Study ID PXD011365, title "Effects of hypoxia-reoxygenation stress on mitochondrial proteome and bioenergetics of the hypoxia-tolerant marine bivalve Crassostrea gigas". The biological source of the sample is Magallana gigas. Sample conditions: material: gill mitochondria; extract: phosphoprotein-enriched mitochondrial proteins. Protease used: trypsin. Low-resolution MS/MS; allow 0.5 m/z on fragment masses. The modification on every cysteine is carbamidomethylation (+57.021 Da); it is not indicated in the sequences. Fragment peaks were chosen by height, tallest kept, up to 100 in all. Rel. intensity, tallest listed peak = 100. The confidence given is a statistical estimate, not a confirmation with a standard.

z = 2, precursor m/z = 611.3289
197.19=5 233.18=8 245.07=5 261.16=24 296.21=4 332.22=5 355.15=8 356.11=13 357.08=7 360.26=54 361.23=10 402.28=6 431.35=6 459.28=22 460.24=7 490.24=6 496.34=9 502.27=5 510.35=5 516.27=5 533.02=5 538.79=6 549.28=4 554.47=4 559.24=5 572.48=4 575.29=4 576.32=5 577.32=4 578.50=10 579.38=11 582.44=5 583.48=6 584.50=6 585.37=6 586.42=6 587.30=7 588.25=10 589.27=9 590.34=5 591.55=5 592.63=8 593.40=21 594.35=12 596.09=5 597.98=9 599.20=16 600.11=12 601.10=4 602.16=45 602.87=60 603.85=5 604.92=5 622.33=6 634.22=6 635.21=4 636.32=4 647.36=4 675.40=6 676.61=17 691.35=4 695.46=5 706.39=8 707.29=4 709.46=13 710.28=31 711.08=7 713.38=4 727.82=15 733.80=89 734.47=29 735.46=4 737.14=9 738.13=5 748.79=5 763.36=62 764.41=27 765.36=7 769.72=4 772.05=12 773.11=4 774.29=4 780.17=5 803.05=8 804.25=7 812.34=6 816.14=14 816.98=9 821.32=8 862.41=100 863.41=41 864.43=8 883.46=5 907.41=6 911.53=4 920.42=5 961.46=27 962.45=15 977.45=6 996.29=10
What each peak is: y8 at 862.41, y7 at 763.36, b3 at 360.26, precursor-H2O 2+ at 602.16, y8 isotope at 863.41, y7 isotope at 764.41, y9 at 961.46, b2 at 261.16, b4 at 459.28, y9 isotope at 962.45, b3 isotope at 361.23, a2 at 233.18, y6 at 706.39, b4 isotope at 460.24, b6-H2O at 585.37, y4 at 490.24, b5 at 516.27, a3 at 332.22, a6 at 575.29, y6 isotope at 707.29
Putative peptide: M(+15.99)LVVGSETTLR (secure)
Modifications: oxidation on M1 | Share of listed intensity explained: 39% | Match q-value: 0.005